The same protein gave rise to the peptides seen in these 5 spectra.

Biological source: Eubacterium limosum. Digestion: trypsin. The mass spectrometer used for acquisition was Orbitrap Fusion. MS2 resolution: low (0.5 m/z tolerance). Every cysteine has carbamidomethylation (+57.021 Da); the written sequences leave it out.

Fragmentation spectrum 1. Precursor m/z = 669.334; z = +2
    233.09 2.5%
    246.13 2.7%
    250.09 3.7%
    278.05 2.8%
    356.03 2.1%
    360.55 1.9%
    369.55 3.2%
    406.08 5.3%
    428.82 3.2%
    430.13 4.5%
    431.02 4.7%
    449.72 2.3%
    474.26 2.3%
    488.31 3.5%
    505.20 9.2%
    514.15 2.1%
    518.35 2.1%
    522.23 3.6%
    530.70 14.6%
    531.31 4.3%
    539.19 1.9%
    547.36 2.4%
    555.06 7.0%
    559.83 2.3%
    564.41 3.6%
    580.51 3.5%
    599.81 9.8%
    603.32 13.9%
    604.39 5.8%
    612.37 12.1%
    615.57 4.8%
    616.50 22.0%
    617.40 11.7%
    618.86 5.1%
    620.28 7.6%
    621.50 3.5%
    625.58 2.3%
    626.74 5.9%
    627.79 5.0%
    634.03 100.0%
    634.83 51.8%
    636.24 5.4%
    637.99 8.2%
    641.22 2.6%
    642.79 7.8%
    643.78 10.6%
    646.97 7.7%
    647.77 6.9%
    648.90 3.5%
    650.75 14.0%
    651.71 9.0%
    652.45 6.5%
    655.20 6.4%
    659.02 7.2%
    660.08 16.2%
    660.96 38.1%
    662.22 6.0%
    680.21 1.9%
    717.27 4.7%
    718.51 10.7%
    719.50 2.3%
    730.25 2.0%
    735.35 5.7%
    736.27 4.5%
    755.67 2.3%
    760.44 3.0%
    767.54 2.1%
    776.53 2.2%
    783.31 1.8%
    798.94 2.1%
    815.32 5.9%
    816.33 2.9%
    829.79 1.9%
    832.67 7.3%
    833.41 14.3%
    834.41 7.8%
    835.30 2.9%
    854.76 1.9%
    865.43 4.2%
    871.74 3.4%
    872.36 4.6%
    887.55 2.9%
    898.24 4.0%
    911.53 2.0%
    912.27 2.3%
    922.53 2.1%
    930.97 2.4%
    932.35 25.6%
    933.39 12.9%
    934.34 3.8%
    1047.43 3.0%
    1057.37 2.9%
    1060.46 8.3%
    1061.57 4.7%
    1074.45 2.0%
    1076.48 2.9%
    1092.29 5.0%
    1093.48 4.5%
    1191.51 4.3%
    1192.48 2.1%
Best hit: NYKVDDEVEVK (confidence 0.99)
Peak identities: y2 246.13, a2 250.09, b2 278.05, b3 406.08, y4 474.26, b4-17 488.31, b4 505.20, y9^2+ 530.70, y5 603.32, y5 iso1 604.39, y10^2+ 612.37, b5 620.28, precursor-18^2+ 660.08, b6-18 717.27, y6 718.51, y6 iso1 719.50, b6 735.35, y7-18 815.32, y7 833.41, y7 iso1 834.41, y8 932.35, y8 iso1 933.39, y9 1060.46, y9 iso1 1061.57, b9-18 1074.45, b10 1191.51, b10 iso1 1192.48

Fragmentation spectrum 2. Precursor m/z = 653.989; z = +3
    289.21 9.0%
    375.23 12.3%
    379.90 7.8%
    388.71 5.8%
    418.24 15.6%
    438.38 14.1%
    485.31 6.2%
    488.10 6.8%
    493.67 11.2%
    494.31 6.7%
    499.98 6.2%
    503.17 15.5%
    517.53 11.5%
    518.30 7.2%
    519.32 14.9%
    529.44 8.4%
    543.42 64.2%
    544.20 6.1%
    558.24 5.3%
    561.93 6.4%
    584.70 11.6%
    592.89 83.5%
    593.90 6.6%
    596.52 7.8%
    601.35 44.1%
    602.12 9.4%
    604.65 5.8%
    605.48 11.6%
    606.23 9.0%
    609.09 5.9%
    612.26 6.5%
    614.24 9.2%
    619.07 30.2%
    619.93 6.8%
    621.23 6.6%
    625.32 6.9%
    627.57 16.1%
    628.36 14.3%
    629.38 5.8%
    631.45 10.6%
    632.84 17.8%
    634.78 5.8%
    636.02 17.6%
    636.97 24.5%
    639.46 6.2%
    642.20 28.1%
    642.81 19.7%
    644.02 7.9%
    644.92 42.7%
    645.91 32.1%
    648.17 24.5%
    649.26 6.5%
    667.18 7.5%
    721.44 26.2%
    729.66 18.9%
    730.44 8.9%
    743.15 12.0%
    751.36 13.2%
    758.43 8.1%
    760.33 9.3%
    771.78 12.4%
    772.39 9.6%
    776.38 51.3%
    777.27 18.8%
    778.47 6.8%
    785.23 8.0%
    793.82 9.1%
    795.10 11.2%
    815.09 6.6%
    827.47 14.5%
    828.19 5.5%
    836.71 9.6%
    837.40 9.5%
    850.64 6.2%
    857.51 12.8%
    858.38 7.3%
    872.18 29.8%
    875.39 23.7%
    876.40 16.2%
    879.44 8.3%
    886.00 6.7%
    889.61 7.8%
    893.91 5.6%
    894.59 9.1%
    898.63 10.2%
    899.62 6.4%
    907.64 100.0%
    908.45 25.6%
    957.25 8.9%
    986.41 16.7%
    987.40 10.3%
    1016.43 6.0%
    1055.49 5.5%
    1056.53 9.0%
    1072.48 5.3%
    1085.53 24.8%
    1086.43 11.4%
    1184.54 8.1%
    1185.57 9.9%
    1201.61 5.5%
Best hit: LEQEQTQEVVQETEAAK (confidence 0.99)
Peak identities: y3 289.21, y7^2+ 388.71, y4 418.24, y8^2+ 438.38, b8^2+ 493.67, y5 519.32, b9^2+ 543.42, b10^2+ 592.89, b12^2+ 721.44, b13^2+ 771.78, y7 776.38, y7 iso1 777.27, b14-18^2+ 827.47, b15^2+ 872.18, y8 875.39, y8 iso1 876.40, b16^2+ 907.64, b8 986.41, b8 iso1 987.40, b9 1085.53, b9 iso1 1086.43, b10 1184.54

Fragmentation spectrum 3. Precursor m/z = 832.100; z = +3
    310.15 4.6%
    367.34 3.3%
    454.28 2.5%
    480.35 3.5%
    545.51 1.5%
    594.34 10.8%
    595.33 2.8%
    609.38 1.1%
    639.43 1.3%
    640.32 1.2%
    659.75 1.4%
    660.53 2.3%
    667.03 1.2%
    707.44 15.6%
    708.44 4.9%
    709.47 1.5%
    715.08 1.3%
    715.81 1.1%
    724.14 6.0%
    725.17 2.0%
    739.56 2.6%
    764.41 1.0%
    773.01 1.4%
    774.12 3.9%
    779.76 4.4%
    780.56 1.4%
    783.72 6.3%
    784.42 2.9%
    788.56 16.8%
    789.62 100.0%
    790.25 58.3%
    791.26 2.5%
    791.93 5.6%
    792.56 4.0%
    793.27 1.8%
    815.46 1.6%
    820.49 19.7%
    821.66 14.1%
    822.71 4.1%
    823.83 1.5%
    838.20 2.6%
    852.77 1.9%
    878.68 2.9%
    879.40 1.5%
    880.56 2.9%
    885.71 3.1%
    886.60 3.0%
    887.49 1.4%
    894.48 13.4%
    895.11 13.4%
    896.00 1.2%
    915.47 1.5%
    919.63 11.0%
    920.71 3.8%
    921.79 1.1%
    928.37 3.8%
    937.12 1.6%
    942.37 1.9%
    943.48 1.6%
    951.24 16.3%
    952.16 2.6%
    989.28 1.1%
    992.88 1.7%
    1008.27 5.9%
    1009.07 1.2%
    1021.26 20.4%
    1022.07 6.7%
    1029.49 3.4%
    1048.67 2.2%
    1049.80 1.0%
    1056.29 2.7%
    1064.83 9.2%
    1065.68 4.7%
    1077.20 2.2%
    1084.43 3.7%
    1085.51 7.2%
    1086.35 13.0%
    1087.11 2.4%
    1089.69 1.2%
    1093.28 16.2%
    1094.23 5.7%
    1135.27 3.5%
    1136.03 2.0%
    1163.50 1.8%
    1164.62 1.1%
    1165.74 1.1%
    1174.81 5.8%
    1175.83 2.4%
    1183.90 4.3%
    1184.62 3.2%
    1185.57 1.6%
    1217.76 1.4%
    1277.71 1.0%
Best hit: GAPVEGEVIHIDNDEVILNIGYK (confidence 0.99)
Peak identities: y2 310.15, y3 367.34, b5 454.28, y4 480.35, y5 594.34, y5 iso1 595.33, y6 707.44, y6 iso1 708.44, b8 739.56, b15^2+ 788.56, y21^3+ 789.62, y7 820.49, b16^2+ 838.20, y15^2+ 878.68, b17^2+ 894.48, y8 919.63, y8 iso1 920.71, b18^2+ 951.24, b19^2+ 1008.27, y18^2+ 1021.26, y9 1048.67, y9 iso1 1049.80, b20^2+ 1064.83, b21^2+ 1093.28, y20^2+ 1135.27, y21^2+ 1183.90

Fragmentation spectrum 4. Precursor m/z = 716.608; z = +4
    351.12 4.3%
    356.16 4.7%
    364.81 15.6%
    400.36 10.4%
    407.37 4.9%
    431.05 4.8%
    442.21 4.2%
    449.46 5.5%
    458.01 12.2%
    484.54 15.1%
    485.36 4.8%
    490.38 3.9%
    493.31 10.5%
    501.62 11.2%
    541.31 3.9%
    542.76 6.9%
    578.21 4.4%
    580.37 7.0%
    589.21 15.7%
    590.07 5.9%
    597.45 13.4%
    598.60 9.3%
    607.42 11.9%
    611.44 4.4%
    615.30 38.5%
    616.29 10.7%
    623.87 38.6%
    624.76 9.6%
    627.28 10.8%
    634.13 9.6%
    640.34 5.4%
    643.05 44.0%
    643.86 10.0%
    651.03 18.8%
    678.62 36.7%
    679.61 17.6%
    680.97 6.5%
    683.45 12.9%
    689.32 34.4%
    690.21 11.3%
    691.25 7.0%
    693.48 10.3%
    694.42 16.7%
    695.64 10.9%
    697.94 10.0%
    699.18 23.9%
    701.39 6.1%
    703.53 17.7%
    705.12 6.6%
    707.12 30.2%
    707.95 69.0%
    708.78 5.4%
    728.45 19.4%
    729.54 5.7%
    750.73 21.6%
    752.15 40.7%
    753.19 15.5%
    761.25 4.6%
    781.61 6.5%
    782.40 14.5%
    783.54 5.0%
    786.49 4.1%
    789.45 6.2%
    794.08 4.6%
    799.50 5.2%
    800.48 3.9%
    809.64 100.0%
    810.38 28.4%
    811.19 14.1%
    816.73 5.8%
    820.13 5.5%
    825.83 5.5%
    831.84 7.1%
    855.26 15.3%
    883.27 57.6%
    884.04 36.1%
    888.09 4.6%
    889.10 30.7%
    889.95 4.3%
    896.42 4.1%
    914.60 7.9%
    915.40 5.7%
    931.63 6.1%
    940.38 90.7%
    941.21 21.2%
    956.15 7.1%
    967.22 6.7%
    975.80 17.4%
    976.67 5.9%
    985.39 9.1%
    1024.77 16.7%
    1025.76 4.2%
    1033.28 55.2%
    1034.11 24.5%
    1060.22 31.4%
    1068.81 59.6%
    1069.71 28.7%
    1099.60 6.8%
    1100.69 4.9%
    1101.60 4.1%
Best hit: AQTANEIADANFDFAAEIEESLKPIR (confidence 0.99)
Peak identities: y15^3+ 589.21, y10^2+ 607.42, b6 615.30, b6 iso1 616.29, y16^3+ 627.28, y11^2+ 643.05, y12^2+ 678.62, y18^3+ 689.32, b7 728.45, b7 iso1 729.54, y20^3+ 750.73, y13^2+ 752.15, b8-17 782.40, b8-17 iso1 783.54, b8 799.50, y14^2+ 809.64, y23^3+ 855.26, y15^2+ 883.27, y24^3+ 889.10, b9-18 896.42, y16^2+ 940.38, y17^2+ 975.80, b10 985.39, y18^2+ 1033.28, y19^2+ 1068.81, b11 1099.60, b11 iso1 1100.69

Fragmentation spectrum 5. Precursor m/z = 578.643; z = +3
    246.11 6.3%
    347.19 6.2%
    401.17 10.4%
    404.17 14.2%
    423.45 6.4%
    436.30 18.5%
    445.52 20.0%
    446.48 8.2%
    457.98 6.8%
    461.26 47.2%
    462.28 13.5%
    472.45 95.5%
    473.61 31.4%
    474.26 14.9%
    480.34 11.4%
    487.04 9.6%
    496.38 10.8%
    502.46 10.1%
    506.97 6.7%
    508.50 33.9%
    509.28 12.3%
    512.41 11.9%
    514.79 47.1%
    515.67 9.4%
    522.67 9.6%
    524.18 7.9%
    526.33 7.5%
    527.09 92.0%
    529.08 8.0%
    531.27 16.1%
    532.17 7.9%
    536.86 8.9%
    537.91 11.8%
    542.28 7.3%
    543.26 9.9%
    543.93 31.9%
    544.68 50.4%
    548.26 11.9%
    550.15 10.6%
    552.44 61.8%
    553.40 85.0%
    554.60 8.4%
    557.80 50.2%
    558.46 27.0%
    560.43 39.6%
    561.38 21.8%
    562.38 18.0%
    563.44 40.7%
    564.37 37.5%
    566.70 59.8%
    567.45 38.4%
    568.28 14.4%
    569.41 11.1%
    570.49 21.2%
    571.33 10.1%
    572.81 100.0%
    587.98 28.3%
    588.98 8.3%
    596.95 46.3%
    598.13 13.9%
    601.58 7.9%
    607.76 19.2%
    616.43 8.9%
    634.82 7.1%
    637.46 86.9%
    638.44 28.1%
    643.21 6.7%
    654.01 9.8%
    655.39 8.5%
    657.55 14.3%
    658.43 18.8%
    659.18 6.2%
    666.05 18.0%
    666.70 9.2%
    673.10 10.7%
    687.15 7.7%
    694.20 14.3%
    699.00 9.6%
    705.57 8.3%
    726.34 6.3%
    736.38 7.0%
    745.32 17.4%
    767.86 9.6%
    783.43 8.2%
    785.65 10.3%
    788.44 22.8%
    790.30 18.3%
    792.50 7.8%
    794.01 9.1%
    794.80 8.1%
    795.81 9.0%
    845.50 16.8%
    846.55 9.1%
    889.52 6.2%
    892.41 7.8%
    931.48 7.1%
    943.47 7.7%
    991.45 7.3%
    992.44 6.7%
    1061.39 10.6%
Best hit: RFDELEVGDIVGGTVK (confidence 0.99)
Peak identities: y2 246.11, y3 347.19, b3-18 401.17, y4 404.17, y9^2+ 423.45, y5 461.26, y5 iso1 462.28, b9^2+ or b4-17 531.27, y6-18 542.28, y6-17 543.26, b4 548.26, y6 560.43, precursor-18^3+ 572.81, b10^2+ 587.98, b11^2+ 637.46, b5-18 643.21, y7-18 655.39, y13^2+ 658.43, b12^2+ 666.05, y8 788.44, b6 790.30, y9 845.50, y9 iso1 846.55, b7 889.52, b9 1061.39

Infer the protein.
4-hydroxy-3-methylbut-2-enyl diphosphate reductase (ispH, A0AAC9W4U9).

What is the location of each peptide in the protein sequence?
LEQEQTQEVVQETEAAK (280-296), AQTANEIADANFDFAAEIEESLKPIR (297-322), GAPVEGEVIHIDNDEVILNIGYK (324-346), RFDELEVGDIVGGTVK (498-513), NYKVDDEVEVK (586-596).

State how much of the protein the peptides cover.
The peptides include 93 of the 730 residues of the protein (13%).